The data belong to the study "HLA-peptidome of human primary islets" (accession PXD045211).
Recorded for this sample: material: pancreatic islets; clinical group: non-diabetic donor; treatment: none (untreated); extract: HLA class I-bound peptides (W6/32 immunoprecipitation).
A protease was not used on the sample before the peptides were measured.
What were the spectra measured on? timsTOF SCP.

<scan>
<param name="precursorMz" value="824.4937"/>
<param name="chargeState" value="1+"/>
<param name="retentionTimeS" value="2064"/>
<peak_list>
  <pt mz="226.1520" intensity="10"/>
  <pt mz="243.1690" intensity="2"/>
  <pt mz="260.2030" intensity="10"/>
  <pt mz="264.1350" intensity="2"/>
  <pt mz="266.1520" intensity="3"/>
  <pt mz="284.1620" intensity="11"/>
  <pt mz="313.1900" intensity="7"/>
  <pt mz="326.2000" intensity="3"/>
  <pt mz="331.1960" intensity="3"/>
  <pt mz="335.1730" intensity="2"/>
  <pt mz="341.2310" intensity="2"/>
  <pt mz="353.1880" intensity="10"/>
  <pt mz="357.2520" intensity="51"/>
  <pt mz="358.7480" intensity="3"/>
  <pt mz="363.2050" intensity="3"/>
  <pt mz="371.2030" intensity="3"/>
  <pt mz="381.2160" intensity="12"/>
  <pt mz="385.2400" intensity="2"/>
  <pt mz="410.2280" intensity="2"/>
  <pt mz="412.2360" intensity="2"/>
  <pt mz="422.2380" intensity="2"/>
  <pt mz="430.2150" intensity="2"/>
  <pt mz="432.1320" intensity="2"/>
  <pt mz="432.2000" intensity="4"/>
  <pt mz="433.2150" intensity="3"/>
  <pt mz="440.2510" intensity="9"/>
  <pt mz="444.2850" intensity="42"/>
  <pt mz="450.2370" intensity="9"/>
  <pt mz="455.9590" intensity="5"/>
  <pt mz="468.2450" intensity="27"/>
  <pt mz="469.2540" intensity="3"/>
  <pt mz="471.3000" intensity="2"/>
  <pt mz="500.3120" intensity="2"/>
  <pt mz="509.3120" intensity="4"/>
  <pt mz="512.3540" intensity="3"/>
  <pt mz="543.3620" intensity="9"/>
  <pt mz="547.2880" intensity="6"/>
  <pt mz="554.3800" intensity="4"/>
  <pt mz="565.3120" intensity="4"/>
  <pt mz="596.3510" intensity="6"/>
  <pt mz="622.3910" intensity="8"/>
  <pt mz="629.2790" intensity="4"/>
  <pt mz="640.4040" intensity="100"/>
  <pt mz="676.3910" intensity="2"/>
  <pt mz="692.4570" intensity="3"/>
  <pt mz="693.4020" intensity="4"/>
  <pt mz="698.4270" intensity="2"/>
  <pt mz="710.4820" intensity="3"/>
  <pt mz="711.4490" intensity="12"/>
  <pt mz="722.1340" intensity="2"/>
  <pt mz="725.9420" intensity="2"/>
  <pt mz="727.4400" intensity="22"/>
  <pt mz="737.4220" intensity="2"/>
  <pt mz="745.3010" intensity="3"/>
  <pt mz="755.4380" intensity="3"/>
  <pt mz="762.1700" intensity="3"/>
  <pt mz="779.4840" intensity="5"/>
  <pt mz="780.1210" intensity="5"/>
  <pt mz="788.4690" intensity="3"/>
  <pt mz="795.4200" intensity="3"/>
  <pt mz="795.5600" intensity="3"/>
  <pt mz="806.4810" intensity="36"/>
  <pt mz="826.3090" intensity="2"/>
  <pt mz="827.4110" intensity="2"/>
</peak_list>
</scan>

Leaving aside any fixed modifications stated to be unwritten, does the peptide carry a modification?
No, nothing to report.

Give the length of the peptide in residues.
Number of residues: 8.

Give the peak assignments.
226.1520 is int. PK | 260.2030 is y2 | 266.1520 is int. SPV-H2O | 284.1620 is int. SPV | 313.1900 is int. SPK | 357.2520 is y3 | 363.2050 is b4-H2O | 381.2160 is b4 | 440.2510 is a5 | 444.2850 is y4 | 450.2370 is b5-H2O | 468.2450 is b5 | 469.2540 is b5 isotope | 509.3120 is int. PVSPK | 543.3620 is y5 | 547.2880 is b6-H2O | 565.3120 is b6 | 622.3910 is y6-H2O | 640.4040 is y6 | 676.3910 is b7-NH3 | 693.4020 is b7 | 727.4400 is y7 | 806.4810 is parent-H2O

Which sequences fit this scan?
* PSPVSPKL (confident, 99%)

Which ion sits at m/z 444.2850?
mz=444.2850; ion=y4; description=the last 4 residues (SPKL), charge 1+